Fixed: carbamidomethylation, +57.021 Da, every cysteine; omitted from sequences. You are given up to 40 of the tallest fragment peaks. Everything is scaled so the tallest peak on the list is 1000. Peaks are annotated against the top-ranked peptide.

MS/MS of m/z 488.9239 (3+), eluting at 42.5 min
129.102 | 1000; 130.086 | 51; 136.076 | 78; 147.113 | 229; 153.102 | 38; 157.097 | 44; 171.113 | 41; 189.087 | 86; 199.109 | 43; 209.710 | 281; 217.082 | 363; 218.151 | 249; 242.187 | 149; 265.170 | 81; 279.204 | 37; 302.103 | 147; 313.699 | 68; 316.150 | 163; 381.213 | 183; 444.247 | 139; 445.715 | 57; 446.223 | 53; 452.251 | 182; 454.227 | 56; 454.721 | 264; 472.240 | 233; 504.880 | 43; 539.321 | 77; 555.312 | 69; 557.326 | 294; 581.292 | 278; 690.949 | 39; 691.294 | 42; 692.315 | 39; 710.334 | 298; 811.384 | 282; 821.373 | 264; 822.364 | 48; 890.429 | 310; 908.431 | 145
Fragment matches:
- y(1), 147.113
- y(2), 218.151
- y(3), 381.213
- y(4), 452.251
- y(5), 581.292
- y(6), 710.334
- y(7), 811.384
- y(8), 908.431
- y(8)^2, 454.721
- b(2), 242.187
- b(5), 557.326
- y(1)-H2O, 129.102
- y(1)-NH3, 130.086
- y(8)-H2O, 890.429
- y(8)-H2O^2, 445.715
- b(5)-H2O, 539.321
- int(PT-CO), 171.113
- int(SE-CO), 189.087
- int(PT), 199.109
- int(SE), 217.082
- int(SEV), 316.150
- int(KSEV), 444.247
- int(PTEEAY), 691.294
- immonium Y, 136.076
Best hit: LKSEVPTEEAYAK [firm]
Molecular formula: C65H105N15O23; Calculated monoisotopic mass: 1463.7508 Da; Bonds covered: 9 of 12; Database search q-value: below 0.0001; Organism: Liquorilactobacillus hordei; Precursor neutral mass: 1463.750 Da; Stretches of unproven order: L1-K2, S3-V5

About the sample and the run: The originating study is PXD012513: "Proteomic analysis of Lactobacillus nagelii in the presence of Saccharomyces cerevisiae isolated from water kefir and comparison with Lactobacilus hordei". Recorded for this sample: organism: Liquorilactobacillus hordei; strain: TMW 1.1822; material: whole culture cells; treatment: none (single culture); time: 10 hour; medium: water kefir medium. Peptides were generated by digestion with trypsin. Data were collected with HCD fragmentation on Q Exactive HF.